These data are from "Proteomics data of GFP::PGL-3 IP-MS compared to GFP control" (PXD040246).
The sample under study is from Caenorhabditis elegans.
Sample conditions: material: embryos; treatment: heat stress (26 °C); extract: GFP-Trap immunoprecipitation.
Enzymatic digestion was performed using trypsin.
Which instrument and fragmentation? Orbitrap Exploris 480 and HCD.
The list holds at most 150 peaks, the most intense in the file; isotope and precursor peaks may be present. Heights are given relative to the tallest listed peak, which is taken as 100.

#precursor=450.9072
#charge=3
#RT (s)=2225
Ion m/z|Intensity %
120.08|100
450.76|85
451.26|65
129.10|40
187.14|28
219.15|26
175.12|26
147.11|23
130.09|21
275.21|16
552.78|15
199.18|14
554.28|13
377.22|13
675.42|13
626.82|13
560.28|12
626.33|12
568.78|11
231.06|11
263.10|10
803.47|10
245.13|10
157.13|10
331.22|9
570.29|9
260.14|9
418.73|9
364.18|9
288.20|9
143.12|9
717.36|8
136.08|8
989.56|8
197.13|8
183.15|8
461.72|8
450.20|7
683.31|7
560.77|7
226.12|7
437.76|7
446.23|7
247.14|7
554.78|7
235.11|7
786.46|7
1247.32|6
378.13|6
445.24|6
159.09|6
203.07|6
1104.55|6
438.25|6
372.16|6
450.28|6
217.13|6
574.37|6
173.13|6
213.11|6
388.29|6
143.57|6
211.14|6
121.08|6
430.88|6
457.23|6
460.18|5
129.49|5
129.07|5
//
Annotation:
120.08,immonium F
121.08,immonium F isotope
129.10,y(1)-H2O
130.09,y(1)-NH3
147.11,y(1)
159.09,immonium W
219.15,a(2)
247.14,b(2)
275.21,y(2)
378.13,int(FDD)
388.29,y(3)
437.76,y(7)^2
552.78,y(9)^2
574.37,y(4)
626.33,y(10)^2
675.42,y(5)
786.46,y(6)-NH3
803.47,y(6)
989.56,y(8)
1104.55,y(9)
Interpretation: VFDDAQTWLKK
How sure: 0.99
Mods: none
Precursor error: +1.3 ppm
Bond coverage: 10 of 10
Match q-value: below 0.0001
Protein: Probable methionine synthase (metr-1, Q09582)
Location: 998-1008
Taxon: Caenorhabditis elegans
Precursor neutral mass: 1349.700 Da
Residues whose order the peaks leave open: none